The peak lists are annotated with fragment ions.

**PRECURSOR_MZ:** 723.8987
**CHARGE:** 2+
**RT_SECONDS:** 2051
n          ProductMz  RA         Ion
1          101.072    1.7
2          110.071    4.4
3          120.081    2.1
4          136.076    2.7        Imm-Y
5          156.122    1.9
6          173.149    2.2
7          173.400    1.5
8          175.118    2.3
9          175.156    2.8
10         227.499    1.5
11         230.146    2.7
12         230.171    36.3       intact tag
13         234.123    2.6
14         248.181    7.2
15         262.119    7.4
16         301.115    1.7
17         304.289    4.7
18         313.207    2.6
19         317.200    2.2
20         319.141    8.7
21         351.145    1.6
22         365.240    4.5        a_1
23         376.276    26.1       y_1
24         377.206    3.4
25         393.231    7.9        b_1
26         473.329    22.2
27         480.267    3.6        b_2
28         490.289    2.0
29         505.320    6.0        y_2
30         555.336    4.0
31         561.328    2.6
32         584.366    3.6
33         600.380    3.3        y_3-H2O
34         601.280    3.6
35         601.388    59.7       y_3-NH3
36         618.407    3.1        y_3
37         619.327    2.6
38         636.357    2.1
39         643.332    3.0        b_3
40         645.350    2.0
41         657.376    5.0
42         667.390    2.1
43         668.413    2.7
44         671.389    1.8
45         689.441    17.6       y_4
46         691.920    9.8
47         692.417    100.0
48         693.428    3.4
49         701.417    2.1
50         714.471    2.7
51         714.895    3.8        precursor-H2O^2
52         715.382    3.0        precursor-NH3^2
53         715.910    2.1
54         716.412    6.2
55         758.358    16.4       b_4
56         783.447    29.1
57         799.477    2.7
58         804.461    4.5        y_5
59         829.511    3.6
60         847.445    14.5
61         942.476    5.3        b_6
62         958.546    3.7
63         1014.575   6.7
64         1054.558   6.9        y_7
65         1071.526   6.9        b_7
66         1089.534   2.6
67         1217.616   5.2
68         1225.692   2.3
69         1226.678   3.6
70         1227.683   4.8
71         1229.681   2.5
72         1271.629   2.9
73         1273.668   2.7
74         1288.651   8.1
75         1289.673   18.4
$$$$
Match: [+229.1629]-YSYDALEK[+229.1629]
Assignment confidence: almost certain, 99%
Mods: a TMT 6/10/11-plex tag on the N-terminus and a TMT 6/10/11-plex tag on K8
Theoretical neutral mass: 1445.7808 Da
Error: +1.4 ppm
Backbone bonds with an ion: 7 of 7
Organism: Rattus norvegicus
Residues the ladder does not order: none

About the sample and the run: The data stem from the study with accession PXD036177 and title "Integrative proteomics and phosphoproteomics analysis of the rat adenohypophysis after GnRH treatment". Sampled organism(s): Rattus norvegicus. Sample conditions: material: adenohypophysis; multiplexed conditions: negative control and GnRH (gonadorelin) treated. The protein sample was treated with trypsin for digestion. The instrument was Q Exactive HF, and the fragmentation method was HCD.